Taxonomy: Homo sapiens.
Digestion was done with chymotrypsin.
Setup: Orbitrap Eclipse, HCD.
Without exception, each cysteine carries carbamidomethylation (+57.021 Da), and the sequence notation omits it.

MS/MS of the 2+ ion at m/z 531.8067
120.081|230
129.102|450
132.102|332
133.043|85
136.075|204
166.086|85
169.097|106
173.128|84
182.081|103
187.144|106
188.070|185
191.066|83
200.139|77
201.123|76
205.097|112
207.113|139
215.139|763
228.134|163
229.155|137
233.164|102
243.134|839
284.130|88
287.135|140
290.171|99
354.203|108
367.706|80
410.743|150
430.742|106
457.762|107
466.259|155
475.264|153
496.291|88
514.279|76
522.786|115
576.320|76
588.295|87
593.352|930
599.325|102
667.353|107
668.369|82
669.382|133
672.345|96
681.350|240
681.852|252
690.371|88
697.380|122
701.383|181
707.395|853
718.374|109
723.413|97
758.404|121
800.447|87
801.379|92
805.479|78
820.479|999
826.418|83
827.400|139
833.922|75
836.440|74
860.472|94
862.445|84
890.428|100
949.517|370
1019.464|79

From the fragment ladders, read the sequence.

In neutral form, the 2+ precursor at m/z 531.8067 has a mass of 1061.599 Da.

Starting from water plus a proton (19.018), the y series reads from the C-terminus:
y1 132.102: +113.084 = L/I
y 593.352: +461.250 = an unread stretch
y 707.395: +114.043 = N
y 820.479: +113.084 = L/I
y 949.517: +129.038 = E
Interval from the last y ion to the full peptide (MH+): 113.09 = L/I

Here is the b series, read from the N-terminus and starting from a proton (1.007):
b2 243.134: +242.127 = a gap that could be E + L/I, or K + N
b 723.413: +480.279 = an unread stretch
b 860.472: +137.059 = H
Beyond the last b ion, up to the whole peptide (MH+, less water): 184.12 = a gap that could be A + L/I

Across the two ladders, b 723.413 to the complement of y 593.352: 253.15 = a gap that could be P + R
Across the two ladders, b 860.472 to the complement of y 132.102: 71.04 = A

What the steps support is LELN<253.15>HAL; they leave the rest open. Read L as L or I.

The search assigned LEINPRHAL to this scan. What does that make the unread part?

253.15: PR, 253.154 by calculation
The whole peptide comes to 1061.598 Da, against 1061.599 measured.

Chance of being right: 0.99
Matched peaks: 132.102 (y1); 200.139 (int IN-CO); 215.139 (a2); 228.134 (int IN); 243.134 (b2); 354.203 (y6²⁺); 410.743 (y7²⁺); 430.742 (b7²⁺); 466.259 (b8²⁺); 475.264 (y8²⁺); 576.320 (y5-NH3); 593.352 (y5); 690.371 (y6-NH3); 707.395 (y6); 723.413 (b6); 820.479 (y7); 860.472 (b7); 949.517 (y8)